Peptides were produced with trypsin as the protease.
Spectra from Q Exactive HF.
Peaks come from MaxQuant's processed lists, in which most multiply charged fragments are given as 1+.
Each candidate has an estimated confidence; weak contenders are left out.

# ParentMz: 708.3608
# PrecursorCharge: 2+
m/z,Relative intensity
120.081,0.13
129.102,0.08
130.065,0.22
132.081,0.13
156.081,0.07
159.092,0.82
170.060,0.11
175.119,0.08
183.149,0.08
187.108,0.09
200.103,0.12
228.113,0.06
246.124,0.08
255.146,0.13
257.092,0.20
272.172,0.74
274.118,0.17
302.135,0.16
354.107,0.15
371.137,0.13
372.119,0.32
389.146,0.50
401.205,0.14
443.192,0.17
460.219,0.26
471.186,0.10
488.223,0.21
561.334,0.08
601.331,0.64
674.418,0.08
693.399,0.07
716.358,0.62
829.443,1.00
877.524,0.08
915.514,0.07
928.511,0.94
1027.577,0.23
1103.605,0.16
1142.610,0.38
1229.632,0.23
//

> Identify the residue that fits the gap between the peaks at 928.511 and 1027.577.
Between the peaks lies a gap of 99.066, matching valine (V), for which the residue mass is 99.068.

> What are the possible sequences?
WSDVVIDISEPR, high

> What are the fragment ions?
- y1, 175.119
- y2, 272.172
- y5, 601.331
- y6, 716.358
- y7, 829.443
- y8, 928.511
- y9, 1027.577
- y10, 1142.610
- y11, 1229.632
- b2, 274.118
- b3, 389.146
- y2-NH3, 255.146
- b3-H2O, 371.137
- a2, 246.124
- int(SDV), 302.135
- int(SDVV), 401.205
- Imm-W, 159.092